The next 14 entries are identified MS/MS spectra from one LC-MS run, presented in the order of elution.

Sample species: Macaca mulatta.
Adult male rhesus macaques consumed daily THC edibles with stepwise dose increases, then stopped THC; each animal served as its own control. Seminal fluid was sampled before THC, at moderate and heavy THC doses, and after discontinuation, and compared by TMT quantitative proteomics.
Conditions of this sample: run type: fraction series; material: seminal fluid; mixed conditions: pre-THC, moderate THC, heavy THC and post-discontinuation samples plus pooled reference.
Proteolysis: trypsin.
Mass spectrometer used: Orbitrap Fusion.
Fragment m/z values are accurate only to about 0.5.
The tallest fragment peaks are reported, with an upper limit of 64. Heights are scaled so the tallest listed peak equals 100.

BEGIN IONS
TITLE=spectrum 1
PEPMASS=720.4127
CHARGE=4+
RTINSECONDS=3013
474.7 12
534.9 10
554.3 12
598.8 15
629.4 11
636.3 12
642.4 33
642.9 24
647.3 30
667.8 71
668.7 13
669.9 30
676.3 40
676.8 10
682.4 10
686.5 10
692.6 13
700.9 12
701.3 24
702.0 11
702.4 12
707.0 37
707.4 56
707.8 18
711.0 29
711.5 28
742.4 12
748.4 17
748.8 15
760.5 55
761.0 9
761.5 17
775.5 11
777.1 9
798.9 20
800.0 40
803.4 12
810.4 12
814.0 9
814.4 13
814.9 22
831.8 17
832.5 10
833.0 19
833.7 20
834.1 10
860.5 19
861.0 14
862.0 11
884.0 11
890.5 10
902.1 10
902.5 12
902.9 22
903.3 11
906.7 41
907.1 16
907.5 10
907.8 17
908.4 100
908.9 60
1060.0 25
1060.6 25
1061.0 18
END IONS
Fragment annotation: 636.3 is y3; 642.4 is y6++; 775.5 is y8++; 1060.0 is y13++; 707.4 is y13+++; 647.3 is b3; 760.5 is b4; 629.4 is b3-H2O
Best hit: (+304.21)-QITIPSQEQEHSQK(+304.21)ANK(+304.21), 99%
Precursor neutral mass: 2877.622 Da

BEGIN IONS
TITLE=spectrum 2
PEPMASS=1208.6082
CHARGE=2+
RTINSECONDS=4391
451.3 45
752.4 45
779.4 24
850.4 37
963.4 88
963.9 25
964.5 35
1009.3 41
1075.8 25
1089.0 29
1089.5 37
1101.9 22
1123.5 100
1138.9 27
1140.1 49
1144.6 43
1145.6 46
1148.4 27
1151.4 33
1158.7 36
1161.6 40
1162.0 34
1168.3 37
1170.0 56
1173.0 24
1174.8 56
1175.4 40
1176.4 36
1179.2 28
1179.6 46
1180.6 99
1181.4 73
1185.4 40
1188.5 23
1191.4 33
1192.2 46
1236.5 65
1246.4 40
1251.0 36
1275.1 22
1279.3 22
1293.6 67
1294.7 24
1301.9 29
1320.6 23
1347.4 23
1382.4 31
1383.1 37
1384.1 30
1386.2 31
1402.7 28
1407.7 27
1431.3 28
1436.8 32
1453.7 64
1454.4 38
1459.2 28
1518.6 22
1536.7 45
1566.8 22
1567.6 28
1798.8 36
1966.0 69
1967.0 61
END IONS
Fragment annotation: 451.3 is y1; 752.4 is y4; 1180.6 is y8; 1293.6 is y9; 1453.7 is y10; 1566.8 is y11; 779.4 is b4; 850.4 is b5; 963.4 is b6; 1236.5 is b8; 1407.7 is b10; 1536.7 is b11; 1966.0 is b15; 1518.6 is b11-H2O; 1123.5 is y7 or b7; 1181.4 is y8 13C; 1294.7 is y9 13C; 1967.0 is b15 13C
Best hit: (+304.21)-SNLC(+57.02)ALC(+57.02)IGNEQGEDK(+304.21), 99%
Precursor neutral mass: 2415.202 Da

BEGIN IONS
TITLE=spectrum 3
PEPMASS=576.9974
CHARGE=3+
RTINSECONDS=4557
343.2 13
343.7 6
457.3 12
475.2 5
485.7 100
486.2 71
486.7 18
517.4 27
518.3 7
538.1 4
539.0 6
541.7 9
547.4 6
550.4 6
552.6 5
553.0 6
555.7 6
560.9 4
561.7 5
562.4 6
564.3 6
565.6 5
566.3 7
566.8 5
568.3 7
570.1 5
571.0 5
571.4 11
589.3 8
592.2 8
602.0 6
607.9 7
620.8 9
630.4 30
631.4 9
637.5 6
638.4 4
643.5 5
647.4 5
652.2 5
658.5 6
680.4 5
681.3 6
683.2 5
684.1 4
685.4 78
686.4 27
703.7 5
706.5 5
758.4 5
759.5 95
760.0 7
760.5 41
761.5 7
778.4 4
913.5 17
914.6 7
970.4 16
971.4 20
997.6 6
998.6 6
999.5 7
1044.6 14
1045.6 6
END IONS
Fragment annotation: 475.2 is y3; 685.4 is y5; 343.2 is y5++; 970.4 is y8; 485.7 is y8++; 550.4 is y9++; 517.4 is b2; 630.4 is b3; 759.5 is b4; 913.5 is b6; 457.3 is b6++; 1044.6 is b7; 571.4 is b8++; 541.7 is y9-NH3++ or y9-H2O++; 518.3 is b2 13C; 631.4 is b3 13C; 686.4 is y5 13C; 914.6 is b6 13C; 1045.6 is b7 13C
Best hit: (+304.21)-VIIEPGMPLYHR, 99%
Precursor neutral mass: 1727.970 Da

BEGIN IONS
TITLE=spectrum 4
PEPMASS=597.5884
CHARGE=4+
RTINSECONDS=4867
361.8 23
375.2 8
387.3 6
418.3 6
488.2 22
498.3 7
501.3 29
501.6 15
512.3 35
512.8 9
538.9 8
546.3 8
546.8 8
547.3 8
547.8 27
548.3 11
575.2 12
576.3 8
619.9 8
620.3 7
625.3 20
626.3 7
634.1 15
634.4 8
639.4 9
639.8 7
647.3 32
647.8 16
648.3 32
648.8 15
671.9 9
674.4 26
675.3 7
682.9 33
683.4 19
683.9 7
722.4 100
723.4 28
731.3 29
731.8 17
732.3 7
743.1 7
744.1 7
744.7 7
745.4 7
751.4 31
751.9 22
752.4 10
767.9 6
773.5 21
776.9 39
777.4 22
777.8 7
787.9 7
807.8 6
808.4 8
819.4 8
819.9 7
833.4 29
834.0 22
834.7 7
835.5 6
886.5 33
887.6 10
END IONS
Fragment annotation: 375.2 is y3; 488.2 is y4; 625.3 is y5; 722.4 is y6; 361.8 is y6++; 547.3 is y9++; 575.2 is y10++; 647.3 is y12++; 682.9 is y13++; 751.4 is y14++; 807.8 is y15++; 418.3 is b1; 546.3 is b2; 674.4 is b3; 773.5 is b4; 886.5 is b5; 512.3 is b6++; 547.8 is b7++; 619.9 is b9++; 648.3 is b10++; 776.9 is b12++; 833.4 is b13++; 626.3 is y5 13C; 675.3 is b3 13C; 723.4 is y6 13C; 887.6 is b5 13C
Best hit: (+304.21)-LQQVLHAGSGPC(+57.02)LPHLLSR, 99%
Precursor neutral mass: 2386.324 Da

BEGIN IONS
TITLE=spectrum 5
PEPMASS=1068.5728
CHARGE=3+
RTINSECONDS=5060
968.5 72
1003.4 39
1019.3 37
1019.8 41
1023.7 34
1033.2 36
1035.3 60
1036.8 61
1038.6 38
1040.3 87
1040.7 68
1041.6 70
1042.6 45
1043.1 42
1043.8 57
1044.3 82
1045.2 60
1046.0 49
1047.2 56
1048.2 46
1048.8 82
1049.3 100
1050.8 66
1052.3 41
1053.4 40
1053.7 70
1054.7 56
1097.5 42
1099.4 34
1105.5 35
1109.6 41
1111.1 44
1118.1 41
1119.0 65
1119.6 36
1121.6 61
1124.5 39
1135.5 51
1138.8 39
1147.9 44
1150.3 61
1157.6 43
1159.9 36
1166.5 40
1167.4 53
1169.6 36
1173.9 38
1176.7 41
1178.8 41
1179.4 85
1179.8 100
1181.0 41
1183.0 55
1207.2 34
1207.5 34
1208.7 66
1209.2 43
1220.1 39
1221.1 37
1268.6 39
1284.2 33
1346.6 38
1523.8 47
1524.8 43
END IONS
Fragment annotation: 1268.6 is y8; 968.5 is b12++; 1284.2 is b18++
Best hit: (+304.21)-QSNNK(+304.21)YAASSYLSLTSDQWK(+304.21), 90%
Precursor neutral mass: 3202.697 Da

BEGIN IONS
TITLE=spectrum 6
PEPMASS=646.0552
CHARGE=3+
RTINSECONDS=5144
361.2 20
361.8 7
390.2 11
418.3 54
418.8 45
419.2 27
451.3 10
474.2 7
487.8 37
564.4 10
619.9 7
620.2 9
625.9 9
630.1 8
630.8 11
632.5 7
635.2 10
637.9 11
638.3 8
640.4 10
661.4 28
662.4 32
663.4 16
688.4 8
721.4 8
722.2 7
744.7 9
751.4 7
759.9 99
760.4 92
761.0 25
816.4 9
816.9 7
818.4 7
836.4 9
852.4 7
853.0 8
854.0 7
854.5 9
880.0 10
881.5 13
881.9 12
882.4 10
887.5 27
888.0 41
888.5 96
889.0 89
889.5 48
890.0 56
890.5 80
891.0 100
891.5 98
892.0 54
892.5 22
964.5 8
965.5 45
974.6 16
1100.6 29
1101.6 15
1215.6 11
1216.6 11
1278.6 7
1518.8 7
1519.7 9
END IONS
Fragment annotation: 721.4 is y3; 361.2 is y3++; 836.4 is y4; 418.8 is y4++; 637.9 is y8++; 1518.8 is y10; 759.9 is y10++; 418.3 is b1; 662.4 is b3; 1100.6 is b7; 1215.6 is b8; 881.5 is b10++; 818.4 is y4-H2O; 854.5 is b5-H2O; 390.2 is a1; 640.4 is p-H2O+++; 663.4 is b3 13C; 1101.6 is b7 13C
Best hit: (+304.21)-LPFPIIDDK(+304.21)NR, 98%
Precursor neutral mass: 1935.144 Da

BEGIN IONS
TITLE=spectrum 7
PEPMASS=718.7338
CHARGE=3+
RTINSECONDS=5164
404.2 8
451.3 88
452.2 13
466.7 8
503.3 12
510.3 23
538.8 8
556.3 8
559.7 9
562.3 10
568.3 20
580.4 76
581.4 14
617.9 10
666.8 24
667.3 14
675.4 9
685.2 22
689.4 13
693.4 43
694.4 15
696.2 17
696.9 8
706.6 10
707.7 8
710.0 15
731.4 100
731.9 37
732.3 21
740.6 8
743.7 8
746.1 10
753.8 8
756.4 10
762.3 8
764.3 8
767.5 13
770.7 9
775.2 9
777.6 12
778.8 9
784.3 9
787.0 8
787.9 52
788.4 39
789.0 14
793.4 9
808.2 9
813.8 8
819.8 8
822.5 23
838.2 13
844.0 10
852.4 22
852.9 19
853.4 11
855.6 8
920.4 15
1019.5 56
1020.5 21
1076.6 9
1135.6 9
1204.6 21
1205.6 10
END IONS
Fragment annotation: 451.3 is y1; 580.4 is y2; 693.4 is y3; 822.5 is y4; 1135.6 is y7; 568.3 is y7++; 617.9 is y8++; 404.2 is b1; 503.3 is b2; 689.4 is b3; 920.4 is b5; 1019.5 is b6; 510.3 is b6++; 1076.6 is b7; 538.8 is b7++; 1204.6 is b8; 666.8 is b9++; 731.4 is b10++; 787.9 is b11++; 852.4 is b12++; 562.3 is y2-H2O; 675.4 is y3-H2O; 466.7 is y5-H2O++; 452.2 is y1 13C; 581.4 is y2 13C; 694.4 is y3 13C; 1020.5 is b6 13C; 1205.6 is b8 13C
Best hit: (+304.21)-VVWC(+57.02)AVGQQELEK(+304.21), 99%
Precursor neutral mass: 2153.180 Da

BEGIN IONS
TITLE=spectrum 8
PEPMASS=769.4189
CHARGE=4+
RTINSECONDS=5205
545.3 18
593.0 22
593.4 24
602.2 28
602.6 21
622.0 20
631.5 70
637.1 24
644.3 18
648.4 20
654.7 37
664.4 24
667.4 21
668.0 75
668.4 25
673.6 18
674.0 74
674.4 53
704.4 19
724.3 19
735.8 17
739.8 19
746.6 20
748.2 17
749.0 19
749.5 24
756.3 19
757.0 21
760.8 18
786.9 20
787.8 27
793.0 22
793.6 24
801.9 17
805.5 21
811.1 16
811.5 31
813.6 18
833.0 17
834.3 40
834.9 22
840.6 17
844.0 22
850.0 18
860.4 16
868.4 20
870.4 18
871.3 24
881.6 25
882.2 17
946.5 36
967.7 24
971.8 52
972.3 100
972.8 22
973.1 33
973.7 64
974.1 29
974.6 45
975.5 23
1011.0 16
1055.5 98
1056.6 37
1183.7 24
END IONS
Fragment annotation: 545.3 is y5; 644.3 is y6; 1055.5 is y9; 1183.7 is y10; 704.4 is y12++; 631.5 is b4; 674.0 is b12+++; 946.5 is b6 or b11++; 1056.6 is y9 13C
Best hit: (+304.21)-IVGGWEC(+57.02)EK(+304.21)HSQPWQVLVASR, 95%
Precursor neutral mass: 3073.646 Da

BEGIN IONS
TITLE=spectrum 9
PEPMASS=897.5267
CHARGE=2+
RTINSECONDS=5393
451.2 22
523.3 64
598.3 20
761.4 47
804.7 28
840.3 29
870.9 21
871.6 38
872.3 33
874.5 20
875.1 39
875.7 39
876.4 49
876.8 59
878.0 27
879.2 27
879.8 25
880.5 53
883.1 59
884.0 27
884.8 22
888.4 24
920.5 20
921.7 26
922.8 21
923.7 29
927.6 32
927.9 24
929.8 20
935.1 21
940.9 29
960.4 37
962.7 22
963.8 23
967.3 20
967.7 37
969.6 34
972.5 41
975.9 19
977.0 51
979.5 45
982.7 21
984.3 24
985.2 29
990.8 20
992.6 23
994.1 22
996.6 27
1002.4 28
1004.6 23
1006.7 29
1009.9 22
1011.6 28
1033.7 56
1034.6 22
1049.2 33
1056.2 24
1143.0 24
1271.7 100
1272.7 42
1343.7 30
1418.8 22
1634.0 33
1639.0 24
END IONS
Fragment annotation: 451.2 is y1; 598.3 is y2; 761.4 is y3; 874.5 is y4; 1002.4 is y5; 1271.7 is y8; 1418.8 is y9; 523.3 is b2; 920.5 is b6; 1033.7 is b7; 1343.7 is b9; 888.4 is p-H2O++; 1034.6 is b7 13C; 1272.7 is y8 13C
Best hit: (+304.21)-AFPATQIYFK(+304.21), 99%
Precursor neutral mass: 1793.039 Da

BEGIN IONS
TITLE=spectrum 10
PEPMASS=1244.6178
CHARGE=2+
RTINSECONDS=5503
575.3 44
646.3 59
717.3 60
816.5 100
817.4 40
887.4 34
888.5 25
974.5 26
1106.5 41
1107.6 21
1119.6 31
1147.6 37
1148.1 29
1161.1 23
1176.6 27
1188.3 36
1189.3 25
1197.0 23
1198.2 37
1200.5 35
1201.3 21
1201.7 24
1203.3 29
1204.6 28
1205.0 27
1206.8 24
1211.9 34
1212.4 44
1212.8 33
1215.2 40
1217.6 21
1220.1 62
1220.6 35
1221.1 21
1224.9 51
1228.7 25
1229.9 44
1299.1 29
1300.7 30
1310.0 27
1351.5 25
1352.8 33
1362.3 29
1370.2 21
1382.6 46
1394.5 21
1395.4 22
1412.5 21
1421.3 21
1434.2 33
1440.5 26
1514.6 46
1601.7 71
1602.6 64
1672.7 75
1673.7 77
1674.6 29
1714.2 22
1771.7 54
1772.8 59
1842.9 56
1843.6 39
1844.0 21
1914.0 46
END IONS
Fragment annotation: 1106.5 is y9; 1351.5 is y11; 1514.6 is y12; 1601.7 is y13; 1672.7 is y14; 1771.7 is y15; 1842.9 is y16; 1914.0 is y17; 575.3 is b3; 646.3 is b4; 717.3 is b5; 816.5 is b6; 887.4 is b7; 974.5 is b8; 1382.6 is b11; 1119.6 is b9-H2O; 817.4 is b6 13C; 888.5 is b7 13C; 1107.6 is y9 13C; 1602.6 is y13 13C; 1673.7 is y14 13C; 1772.8 is y15 13C
Best hit: (+304.21)-AAQAAVASYNMGSNSLYYFR, 90%
Precursor neutral mass: 2487.221 Da

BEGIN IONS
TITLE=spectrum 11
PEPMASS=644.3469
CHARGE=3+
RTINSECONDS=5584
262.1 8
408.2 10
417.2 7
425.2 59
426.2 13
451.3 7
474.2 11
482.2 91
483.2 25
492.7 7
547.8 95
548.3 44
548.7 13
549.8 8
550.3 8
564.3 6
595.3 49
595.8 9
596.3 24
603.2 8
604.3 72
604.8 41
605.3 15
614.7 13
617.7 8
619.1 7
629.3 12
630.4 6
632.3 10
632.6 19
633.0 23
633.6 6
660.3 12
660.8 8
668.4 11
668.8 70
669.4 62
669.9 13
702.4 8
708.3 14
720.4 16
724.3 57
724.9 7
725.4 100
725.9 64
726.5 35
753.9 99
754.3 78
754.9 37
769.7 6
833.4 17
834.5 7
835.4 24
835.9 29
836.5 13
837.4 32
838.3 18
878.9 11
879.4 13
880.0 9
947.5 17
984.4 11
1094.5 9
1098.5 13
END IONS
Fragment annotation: 262.1 is y2; 425.2 is y3; 482.2 is y4; 595.3 is y5; 724.3 is y6; 837.4 is y7; 984.4 is y8; 492.7 is y8++; 1098.5 is y9; 550.3 is y9++; 720.4 is b4; 833.4 is b5; 417.2 is b5++; 947.5 is b6; 1094.5 is b7; 547.8 is b7++; 604.3 is b8++; 668.8 is b9++; 725.4 is b10++; 753.9 is b11++; 835.9 is b12++; 879.4 is b13++; 408.2 is y3-NH3; 702.4 is b4-H2O; 426.2 is y3 13C; 483.2 is y4 13C; 834.5 is b5 13C; 838.3 is y7 13C
Best hit: (+304.21)-QGETLNFLEIGYSR, 99%
Precursor neutral mass: 1930.019 Da

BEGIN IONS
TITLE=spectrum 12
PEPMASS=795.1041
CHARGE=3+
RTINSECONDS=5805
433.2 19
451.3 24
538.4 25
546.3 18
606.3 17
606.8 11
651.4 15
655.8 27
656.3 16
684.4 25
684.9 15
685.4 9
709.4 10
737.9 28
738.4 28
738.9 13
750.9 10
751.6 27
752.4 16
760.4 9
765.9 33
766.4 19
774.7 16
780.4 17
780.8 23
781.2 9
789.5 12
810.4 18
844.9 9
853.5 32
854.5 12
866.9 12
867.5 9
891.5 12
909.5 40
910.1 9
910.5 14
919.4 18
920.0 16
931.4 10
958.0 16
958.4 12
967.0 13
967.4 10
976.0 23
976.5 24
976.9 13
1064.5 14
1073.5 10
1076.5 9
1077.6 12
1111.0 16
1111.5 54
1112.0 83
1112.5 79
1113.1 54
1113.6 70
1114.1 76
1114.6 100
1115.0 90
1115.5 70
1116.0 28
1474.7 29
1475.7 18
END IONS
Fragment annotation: 451.3 is y1; 853.5 is y5; 1073.5 is y7; 760.4 is y11++; 1064.5 is b7; 606.3 is b8++; 655.8 is b9++; 684.4 is b10++; 765.9 is b11++; 967.0 is b15++; 789.5 is p-H2O+++; 854.5 is y5 13C
Best hit: (+304.21)-VNSMQTVFVGYGPTFK(+304.21), 90%
Precursor neutral mass: 2382.290 Da

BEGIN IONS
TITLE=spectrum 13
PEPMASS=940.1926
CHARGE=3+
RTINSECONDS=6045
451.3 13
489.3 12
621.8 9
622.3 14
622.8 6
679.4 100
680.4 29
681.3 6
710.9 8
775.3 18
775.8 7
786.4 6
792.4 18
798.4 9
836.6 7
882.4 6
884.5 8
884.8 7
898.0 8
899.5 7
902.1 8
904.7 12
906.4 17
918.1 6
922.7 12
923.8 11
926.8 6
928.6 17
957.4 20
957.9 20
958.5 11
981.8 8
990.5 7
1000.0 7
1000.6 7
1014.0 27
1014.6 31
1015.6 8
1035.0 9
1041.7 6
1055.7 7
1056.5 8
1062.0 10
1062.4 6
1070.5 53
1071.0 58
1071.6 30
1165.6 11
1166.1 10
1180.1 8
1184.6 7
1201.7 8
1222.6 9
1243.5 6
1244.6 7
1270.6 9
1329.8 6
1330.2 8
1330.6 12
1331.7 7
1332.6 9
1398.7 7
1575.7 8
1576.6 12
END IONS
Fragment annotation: 451.3 is y1; 679.4 is y3; 792.4 is y4; 1398.7 is y9; 882.4 is y12++; 621.8 is y13+++; 1165.6 is y18++; 1222.6 is y19++; 489.3 is b2; 786.4 is b5; 899.5 is b6; 1055.7 is b8; 710.9 is b11++; 957.4 is b15++; 1014.0 is b16++; 1071.0 is b17++; 1184.6 is b19++; 928.6 is a7; 775.3 is b12++ or y4-NH3; 1062.0 is b17-NH3++ or b17-H2O++; 680.4 is y3 13C
Best hit: (+304.21)-AIPSIIGVNNHEC(+57.02)GFLLPMK(+304.21), 99%
Precursor neutral mass: 2817.556 Da

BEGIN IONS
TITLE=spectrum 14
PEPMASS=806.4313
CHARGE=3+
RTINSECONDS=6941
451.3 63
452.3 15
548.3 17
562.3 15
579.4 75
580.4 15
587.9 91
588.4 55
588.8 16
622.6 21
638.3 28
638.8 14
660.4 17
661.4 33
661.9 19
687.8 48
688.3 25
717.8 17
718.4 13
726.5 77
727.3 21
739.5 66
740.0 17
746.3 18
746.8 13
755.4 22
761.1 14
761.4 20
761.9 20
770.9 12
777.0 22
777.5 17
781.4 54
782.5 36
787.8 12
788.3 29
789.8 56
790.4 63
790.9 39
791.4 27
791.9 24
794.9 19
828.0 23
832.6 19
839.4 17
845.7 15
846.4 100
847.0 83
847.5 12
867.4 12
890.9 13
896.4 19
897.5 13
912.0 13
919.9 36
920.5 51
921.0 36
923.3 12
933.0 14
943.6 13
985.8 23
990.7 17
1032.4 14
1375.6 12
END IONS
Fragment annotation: 451.3 is y1; 579.4 is y2; 726.5 is y3; 839.4 is y4; 896.4 is y5; 1032.4 is b5; 638.3 is b7++; 687.8 is b8++; 761.4 is b9++; 789.8 is b10++; 846.4 is b11++; 920.5 is b12++; 562.3 is y2-NH3; 452.3 is y1 13C; 580.4 is y2 13C; 727.3 is y3 13C; 897.5 is y5 13C
Best hit: (+304.21)-YC(+57.02)YLQNEVFGLFQK(+304.21), 90%
Precursor neutral mass: 2416.272 Da